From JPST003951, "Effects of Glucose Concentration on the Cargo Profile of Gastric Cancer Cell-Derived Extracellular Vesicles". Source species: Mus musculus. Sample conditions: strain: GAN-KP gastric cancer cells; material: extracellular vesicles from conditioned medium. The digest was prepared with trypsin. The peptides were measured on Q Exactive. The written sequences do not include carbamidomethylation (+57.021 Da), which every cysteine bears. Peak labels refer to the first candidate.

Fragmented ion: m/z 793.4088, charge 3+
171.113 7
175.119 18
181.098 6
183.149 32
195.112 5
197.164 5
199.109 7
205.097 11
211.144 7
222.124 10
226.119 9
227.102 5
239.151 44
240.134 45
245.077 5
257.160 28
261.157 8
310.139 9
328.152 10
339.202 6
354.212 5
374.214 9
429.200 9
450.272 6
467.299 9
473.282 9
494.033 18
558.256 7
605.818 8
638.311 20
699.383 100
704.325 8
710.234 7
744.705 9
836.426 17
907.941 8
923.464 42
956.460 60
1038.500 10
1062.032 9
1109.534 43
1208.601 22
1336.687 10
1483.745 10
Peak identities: y1 +R at 175.119 | y3 +AQ at 374.214 | y4 +V at 473.282 | y6 +PE at 699.383 | y7 +H at 836.426 | y8 +S at 923.464 | y9 +D at 1038.500 | y10 +A at 1109.534 | y11 +V at 1208.601 | y12 +Q at 1336.687 | y13 +F at 1483.745 | y16++ +TET at 907.941 | y17++ +P at 956.460 | b2 +KQ at 257.160 | b3 +P at 354.212 | b4 +I at 467.299 | b2-H2O at 239.151 | b2-NH3 at 240.134 | b4-NH3 at 450.272 | internal-VA at 171.113 | internal-PT-H2O at 181.098 | internal-PI-CO at 183.149 | internal-PT at 199.109 | internal-PI at 211.144 | internal-QP at 226.119 | internal-PE at 227.102 | internal-PTE-H2O at 310.139 | internal-PTE at 328.152 | internal-QPI at 339.202 | internal-PTET at 429.200 | internal-PTETFQ at 704.325
Ranked matches:
1. KQPIPTETFQVADSHPEVAQR, 0.99
Mods: none
Formula: C104H164N30O34
Monoisotopic mass: 2377.2026 Da
Share of listed intensity explained: 84%
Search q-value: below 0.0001
Source protein: Semaphorin-7A (Sema7a, Q9QUR8)
Position in protein: 368-388
Protein's organism: Mus musculus
Precursor neutral mass: 2377.205 Da
Residues whose order the peaks leave open: K1-Q2, T6-T8, P16-E17, A19-Q20